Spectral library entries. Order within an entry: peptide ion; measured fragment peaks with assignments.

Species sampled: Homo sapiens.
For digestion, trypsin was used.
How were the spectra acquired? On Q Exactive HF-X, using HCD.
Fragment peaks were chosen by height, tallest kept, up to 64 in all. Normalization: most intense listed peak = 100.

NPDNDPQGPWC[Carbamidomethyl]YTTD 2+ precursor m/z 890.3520
```
> 116.799:9
> 130.065:35
> 130.085:9
> 133.044:24 (imm(C(cam)))
> 136.076:78 (imm(Y))
> 138.055:19
> 155.081:23
> 159.092:14 (imm(W))
> 164.233:12
> 175.107:22
> 183.150:12
> 185.093:17
> 195.077:13 (b2-NH3)
> 198.023:9
> 203.103:41
> 204.087:14
> 212.103:17 (b2)
> 217.082:20 (y2-H2O)
> 226.119:20
> 235.093:75 (y2)
> 265.117:11
> 274.102:11
> 284.140:13
> 296.106:21
> 300.118:14
> 301.163:10
> 302.420:38
> 307.473:11
> 318.128:18 (y3-H2O)
> 324.100:20
> 336.140:19 (y3)
> 348.157:13
> 407.010:10
> 407.136:28 (internal-C[Carbamidomethyl]YT-H2O)
> 425.147:19 (internal-C[Carbamidomethyl]YT)
> 441.173:13 (b4)
> 442.155:44 (internal-PDND)
> 444.169:14 (internal-PWC[Carbamidomethyl])
> 501.184:13
> 521.157:14
> 522.150:18
> 539.178:23 (b5-NH3)
> 543.325:100
> 547.241:14
> 556.200:65 (b5)
> 561.239:23
> 566.273:14 (internal-PQGPW)
> 583.300:16
> 641.211:13
> 781.306:43 (b7)
> 810.484:65
> 838.332:47 (b8)
> 999.379:13 (y8)
> 1011.569:17
> 1061.429:18
> 1121.443:13
> 1577.784:11
```
Confidence: high